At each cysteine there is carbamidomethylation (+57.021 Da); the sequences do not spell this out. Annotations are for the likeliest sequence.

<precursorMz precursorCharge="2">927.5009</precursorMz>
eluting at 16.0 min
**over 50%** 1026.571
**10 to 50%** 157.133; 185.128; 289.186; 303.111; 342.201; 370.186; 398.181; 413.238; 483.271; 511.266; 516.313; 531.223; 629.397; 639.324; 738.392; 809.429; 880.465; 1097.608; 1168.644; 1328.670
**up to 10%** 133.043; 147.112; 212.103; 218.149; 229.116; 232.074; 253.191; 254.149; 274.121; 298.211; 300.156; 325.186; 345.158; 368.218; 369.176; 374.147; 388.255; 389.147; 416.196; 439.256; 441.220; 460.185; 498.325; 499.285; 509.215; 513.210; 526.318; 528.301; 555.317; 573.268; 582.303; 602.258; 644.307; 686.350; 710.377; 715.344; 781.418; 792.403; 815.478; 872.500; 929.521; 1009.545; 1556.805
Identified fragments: [(147.11, "y1 +K"), (218.15, "y2 +A"), (289.19, "y3 +A"), (388.26, "y4 +V"), (516.31, "y5 +Q"), (629.40, "y6 +L"), (815.48, "y7 +W"), (872.50, "y8 +G"), (929.52, "y9 +G"), (1026.57, "y10 +P"), (1097.61, "y11 +A"), (1168.64, "y12 +A"), (1328.67, "y13 +C"), (185.13, "b2 +AL"), (298.21, "b3 +L"), (413.24, "b4 +D"), (526.32, "b5 +L"), (686.35, "b6 +C"), (499.29, "y5-NH3"), (1009.55, "y10-NH3"), (157.13, "a2"), (498.33, "a5"), (212.10, "int(PGG)"), (229.12, "int(LD)"), (232.07, "int(CA)"), (274.12, "int(LC)"), (303.11, "int(CAA)"), (342.20, "int(LLD)"), (345.16, "int(LCA)"), (389.15, "int(DLC)"), (398.18, "int(PGGW)"), (416.20, "int(LCAA)"), (460.19, "int(DLCA)"), (511.27, "int(PGGWL)"), (639.32, "int(PGGWLQ)"), (133.04, "imm(C(cam))")]
Peptide call: ALLDLCAAPGGWLQVAAK 99%
Mods: only the fixed ones | Molecular formula: C84H136N22O23S | Precursor mass error: +0.2 ppm | Share of listed intensity explained: 69% | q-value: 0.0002 | Neutral mass: 1852.987 Da | Order not shown by the fragments: A1-L2

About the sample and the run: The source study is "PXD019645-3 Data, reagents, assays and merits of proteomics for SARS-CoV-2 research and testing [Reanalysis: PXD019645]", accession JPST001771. Sample conditions: material: cells. The protease here was trypsin. MS/MS acquired on Orbitrap Fusion Lumos.